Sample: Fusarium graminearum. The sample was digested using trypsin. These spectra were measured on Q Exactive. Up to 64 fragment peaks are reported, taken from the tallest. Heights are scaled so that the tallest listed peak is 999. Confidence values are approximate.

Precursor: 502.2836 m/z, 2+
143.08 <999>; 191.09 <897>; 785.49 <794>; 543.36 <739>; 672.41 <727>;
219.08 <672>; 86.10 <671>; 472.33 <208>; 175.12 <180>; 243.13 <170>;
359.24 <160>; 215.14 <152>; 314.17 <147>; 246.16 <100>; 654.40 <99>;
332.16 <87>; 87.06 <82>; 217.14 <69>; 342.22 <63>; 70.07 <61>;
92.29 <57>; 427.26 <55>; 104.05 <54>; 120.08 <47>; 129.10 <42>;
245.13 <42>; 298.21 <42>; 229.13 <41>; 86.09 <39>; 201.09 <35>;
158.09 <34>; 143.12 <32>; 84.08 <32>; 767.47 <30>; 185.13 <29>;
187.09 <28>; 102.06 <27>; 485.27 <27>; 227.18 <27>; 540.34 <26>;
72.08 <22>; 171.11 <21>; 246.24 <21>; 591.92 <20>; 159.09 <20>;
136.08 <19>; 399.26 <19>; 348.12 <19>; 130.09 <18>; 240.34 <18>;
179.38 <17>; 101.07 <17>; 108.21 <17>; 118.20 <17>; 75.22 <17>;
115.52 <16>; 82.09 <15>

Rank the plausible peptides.
SMLEALIAR
Estimated probability: 0.99

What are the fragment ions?
a2 (191.09), y7 (785.49), y5 (543.36), y6 (672.41), b2 (219.08), imm. L/I (86.10), y4 (472.33), y1 (175.12), internal-LE (243.13), y3 (359.24), internal-LE-28 (215.14), internal-LEA (314.17), y2 (246.16), b3 (332.16), internal-ML-28 (217.14), y3-17 (342.22), internal-LEAL (427.26), imm. M (104.05), internal-ML (245.13), internal-ALI (298.21), y2-17 (229.13), internal-EA (201.09), y1-17 (158.09), y7-18 (767.47), internal-AL (185.13), imm. E (102.06), internal-LI (227.18)

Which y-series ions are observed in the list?
y1, y2, y3, y4, y5, y6 and y7.

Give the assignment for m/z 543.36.
Ion: y5. m/z: 543.36. Corresponds to the last 5 residues (ALIAR), charge 1+.